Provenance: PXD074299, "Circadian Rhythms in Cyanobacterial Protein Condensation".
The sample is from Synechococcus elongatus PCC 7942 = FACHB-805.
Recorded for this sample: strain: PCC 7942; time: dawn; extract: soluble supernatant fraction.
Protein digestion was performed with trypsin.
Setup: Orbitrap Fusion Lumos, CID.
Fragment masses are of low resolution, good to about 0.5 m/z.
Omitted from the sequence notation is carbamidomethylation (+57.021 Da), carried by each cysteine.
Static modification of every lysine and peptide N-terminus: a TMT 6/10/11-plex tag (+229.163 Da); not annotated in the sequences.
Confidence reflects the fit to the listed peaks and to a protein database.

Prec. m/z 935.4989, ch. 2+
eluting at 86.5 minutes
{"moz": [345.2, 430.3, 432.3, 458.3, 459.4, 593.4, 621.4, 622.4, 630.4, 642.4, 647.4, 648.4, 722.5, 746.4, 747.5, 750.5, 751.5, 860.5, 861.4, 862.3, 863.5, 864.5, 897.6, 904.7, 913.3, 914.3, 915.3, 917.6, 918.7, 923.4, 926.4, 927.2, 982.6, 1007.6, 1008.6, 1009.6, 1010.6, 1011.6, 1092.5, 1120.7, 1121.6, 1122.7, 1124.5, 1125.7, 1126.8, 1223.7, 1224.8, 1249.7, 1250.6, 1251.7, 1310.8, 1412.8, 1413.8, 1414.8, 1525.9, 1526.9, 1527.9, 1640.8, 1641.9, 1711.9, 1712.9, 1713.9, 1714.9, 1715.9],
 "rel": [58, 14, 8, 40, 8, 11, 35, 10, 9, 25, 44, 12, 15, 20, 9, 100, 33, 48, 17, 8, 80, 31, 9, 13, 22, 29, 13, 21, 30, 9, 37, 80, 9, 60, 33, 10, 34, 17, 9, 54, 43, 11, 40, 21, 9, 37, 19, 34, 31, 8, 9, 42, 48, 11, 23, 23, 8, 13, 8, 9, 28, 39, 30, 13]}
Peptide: DIYELFNVSQGTVR
Match confidence: 99%
Other contenders: -
Monoisotopic mass: 1868.9835 Da
Precursor mass error: -0.1 ppm
Share of listed intensity explained: 69%
Bond coverage: 10 of 13
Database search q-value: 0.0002
Ion assignments:
- y4, 432.3
- y6, 647.4
- y7, 746.4
- y8, 860.5
- y9, 1007.6
- y10, 1120.7
- y11, 1249.7
- y12, 1412.8
- y13, 1525.9
- b1, 345.2
- b2, 458.3
- b3, 621.4
- b4, 750.5
- b5, 863.5
- b6, 1010.6
- b7, 1124.5
- b8, 1223.7
- b9, 1310.8
- y6-NH3, 630.4
- a2, 430.3
- a3, 593.4
- a4, 722.5
- a6, 982.6
- p-H2O^2, 926.4
- b2 M+1, 459.4
- b3 M+1, 622.4
- y6 M+1, 648.4
- y7 M+1, 747.5
- b4 M+1, 751.5
- y8 M+1, 861.4
- b5 M+1, 864.5
- y9 M+1, 1008.6
- b6 M+1, 1011.6
- y10 M+1, 1121.6
- b7 M+1, 1125.7
- b8 M+1, 1224.8
- y11 M+1, 1250.6
- y13 M+1, 1526.9